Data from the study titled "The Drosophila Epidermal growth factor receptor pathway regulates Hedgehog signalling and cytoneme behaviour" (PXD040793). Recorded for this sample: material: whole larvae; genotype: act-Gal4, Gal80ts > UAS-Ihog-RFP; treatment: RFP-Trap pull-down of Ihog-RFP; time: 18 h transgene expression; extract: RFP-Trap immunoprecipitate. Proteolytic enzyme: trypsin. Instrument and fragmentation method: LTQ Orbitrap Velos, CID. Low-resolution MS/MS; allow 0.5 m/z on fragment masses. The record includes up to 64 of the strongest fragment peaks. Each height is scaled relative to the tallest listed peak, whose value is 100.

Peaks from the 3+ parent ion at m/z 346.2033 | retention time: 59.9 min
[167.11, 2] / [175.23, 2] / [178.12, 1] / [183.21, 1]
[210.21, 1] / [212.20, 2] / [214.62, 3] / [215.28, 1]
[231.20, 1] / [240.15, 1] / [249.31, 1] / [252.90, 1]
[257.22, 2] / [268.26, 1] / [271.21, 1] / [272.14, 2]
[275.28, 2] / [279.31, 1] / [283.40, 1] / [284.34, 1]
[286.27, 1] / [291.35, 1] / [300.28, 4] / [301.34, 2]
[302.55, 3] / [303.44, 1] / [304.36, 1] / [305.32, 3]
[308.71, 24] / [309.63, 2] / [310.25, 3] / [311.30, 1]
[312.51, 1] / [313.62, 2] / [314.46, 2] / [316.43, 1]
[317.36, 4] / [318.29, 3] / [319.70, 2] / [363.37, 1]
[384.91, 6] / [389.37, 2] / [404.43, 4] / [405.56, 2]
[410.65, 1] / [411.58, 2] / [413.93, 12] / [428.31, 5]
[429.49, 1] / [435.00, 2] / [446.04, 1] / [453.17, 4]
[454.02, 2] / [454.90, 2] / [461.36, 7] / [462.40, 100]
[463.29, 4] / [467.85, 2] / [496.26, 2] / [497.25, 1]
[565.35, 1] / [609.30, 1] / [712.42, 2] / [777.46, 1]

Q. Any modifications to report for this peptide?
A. Negative.

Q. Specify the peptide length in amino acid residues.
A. The peptide is 9 residues long.

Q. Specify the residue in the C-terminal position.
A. K = lysine.

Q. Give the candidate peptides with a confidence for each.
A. LPNFHPALK
Probability correct: 99%

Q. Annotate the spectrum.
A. 428.31 = y4+, 214.62 = y4++, 413.93 = y7++, 462.40 = y8++, 308.71 = y8+++, 305.32 = b5++, 429.49 = y4+ M+1

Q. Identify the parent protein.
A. RH49330p (Sccpdh2, Q9VG81), residues 217 to 225.

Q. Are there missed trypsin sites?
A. None were missed.